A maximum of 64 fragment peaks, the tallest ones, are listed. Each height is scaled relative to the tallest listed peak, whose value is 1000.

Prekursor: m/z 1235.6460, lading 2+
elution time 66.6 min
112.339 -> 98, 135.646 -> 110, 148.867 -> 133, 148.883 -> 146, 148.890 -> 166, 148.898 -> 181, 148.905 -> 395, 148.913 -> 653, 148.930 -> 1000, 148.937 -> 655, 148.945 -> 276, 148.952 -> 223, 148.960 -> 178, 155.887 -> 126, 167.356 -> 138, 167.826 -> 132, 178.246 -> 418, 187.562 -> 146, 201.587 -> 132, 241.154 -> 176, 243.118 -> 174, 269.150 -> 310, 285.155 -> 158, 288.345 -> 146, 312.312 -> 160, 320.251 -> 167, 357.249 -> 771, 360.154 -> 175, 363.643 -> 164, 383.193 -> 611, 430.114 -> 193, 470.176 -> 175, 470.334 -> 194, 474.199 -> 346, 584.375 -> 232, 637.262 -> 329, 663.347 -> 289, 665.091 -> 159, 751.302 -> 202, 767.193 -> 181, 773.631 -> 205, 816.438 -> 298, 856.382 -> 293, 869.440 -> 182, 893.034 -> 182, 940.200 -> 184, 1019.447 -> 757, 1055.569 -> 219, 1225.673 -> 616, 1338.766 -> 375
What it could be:
  [+26.0157]-LENPFDNYIIGLDEGAVNIPLK: doubtful, 20%
  [+26.0157]-LENPFDNYILGLDEGAVNIPLK: doubtful, 20%
Leucine and isoleucine cannot be told apart here.
Neutral mass: 2469.277 Da
Annotated peaks, assuming the first:
112.339 -> 98 "none", 135.646 -> 110 "none", 148.867 -> 133 "none", 148.883 -> 146 "none", 148.890 -> 166 "none", 148.898 -> 181 "none", 148.905 -> 395 "none", 148.913 -> 653 "none", 148.930 -> 1000 "none", 148.937 -> 655 "none", 148.945 -> 276 "none", 148.952 -> 223 "none", 148.960 -> 178 "none", 155.887 -> 126 "none", 167.356 -> 138 "none", 167.826 -> 132 "none", 178.246 -> 418 "none", 187.562 -> 146 "none", 201.587 -> 132 "none", 241.154 -> 176 "a2+", 243.118 -> 174 "none", 269.150 -> 310 "b2+", 285.155 -> 158 "int. AVN", 288.345 -> 146 "none", 312.312 -> 160 "none", 320.251 -> 167 "none", 357.249 -> 771 "y3+", 360.154 -> 175 "int. PFD", 363.643 -> 164 "none", 383.193 -> 611 "b3+", 430.114 -> 193 "none", 470.176 -> 175 "none", 470.334 -> 194 "y4+", 474.199 -> 346 "int. NPFD", 584.375 -> 232 "y5+", 637.262 -> 329 "int. PFDNY", 663.347 -> 289 "none", 665.091 -> 159 "none", 751.302 -> 202 "none", 767.193 -> 181 "none", 773.631 -> 205 "none", 816.438 -> 298 "none", 856.382 -> 293 "b7+", 869.440 -> 182 "none", 893.034 -> 182 "none", 940.200 -> 184 "none", 1019.447 -> 757 "b8+", 1055.569 -> 219 "y10+", 1225.673 -> 616 "y12+", 1338.766 -> 375 "y13+"

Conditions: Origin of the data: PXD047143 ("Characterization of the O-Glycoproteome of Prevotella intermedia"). Organism(s): Prevotella intermedia ATCC 25611 = DSM 20706. Sample details: strain: ATCC 25611. Proteins were proteolysed with trypsin. Acquisition instrument: Orbitrap Fusion Lumos.